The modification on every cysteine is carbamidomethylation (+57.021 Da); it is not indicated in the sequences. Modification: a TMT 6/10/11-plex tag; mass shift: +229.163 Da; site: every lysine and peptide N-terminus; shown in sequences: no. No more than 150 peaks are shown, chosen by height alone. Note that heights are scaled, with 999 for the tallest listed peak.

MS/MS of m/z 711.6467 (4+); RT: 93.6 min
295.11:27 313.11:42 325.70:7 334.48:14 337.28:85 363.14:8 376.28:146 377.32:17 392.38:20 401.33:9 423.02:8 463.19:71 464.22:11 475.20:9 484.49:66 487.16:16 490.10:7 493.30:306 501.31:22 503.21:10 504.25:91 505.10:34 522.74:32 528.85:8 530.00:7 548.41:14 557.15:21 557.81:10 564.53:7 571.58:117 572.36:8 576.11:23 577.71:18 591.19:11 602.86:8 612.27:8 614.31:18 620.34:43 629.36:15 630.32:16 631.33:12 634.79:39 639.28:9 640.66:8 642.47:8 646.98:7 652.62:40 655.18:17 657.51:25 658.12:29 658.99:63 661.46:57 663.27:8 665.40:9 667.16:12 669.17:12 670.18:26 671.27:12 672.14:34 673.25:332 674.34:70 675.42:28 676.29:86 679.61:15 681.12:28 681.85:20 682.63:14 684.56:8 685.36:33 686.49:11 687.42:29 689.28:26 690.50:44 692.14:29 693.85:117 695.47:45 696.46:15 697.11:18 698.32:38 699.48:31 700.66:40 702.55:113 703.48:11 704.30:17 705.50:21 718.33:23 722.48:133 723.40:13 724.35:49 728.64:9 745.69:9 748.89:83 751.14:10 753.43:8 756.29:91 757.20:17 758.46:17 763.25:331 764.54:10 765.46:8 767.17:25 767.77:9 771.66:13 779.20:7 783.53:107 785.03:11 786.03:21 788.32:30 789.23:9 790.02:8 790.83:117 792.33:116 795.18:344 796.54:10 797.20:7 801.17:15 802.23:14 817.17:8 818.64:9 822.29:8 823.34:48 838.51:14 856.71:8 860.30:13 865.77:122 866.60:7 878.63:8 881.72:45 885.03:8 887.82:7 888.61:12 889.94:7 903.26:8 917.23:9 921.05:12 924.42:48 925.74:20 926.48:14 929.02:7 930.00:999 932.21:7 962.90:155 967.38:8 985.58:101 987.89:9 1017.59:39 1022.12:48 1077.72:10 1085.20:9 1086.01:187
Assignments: y1 +K at 376.28, y2 +S at 463.19, y4 +PL at 673.25, y4++ at 337.28, y7 +PSQ at 985.58, y7++ at 493.30, b3 +AIS at 501.31, b11++ at 634.79, b13++ +DL at 748.89, b14++ +S at 792.33, b15++ +F at 865.77, b16++ +Q at 930.00, b18++ +PS at 1022.12, b19++ +Q at 1086.01, b6-H2O at 756.29, b14-H2O++ or y5-H2O at 783.53, y1 M+1 at 377.32, y2 M+1 at 464.22, b6-H2O M+1 at 757.20
Best candidate: AISSEGARPAVDLSFQPSQPLSK
ID confidence: 99%
Molecular formula: C120[13C]8H209N31[15N]2O39
Monoisotopic mass: 2842.5595 Da
Precursor error: -0.6 ppm
Source protein: Tuberin (Tsc2, Q61037)
Order taken from the database: A1-S3, S4-V11, D12-L13, P17-S18, P20-L21

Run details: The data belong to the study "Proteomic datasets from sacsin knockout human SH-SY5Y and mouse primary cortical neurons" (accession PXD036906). Derived from Mus musculus. The digesting enzyme was trypsin. How were the ions fragmented? By CID. Fragments were measured at unit resolution, so match them within 0.5 m/z.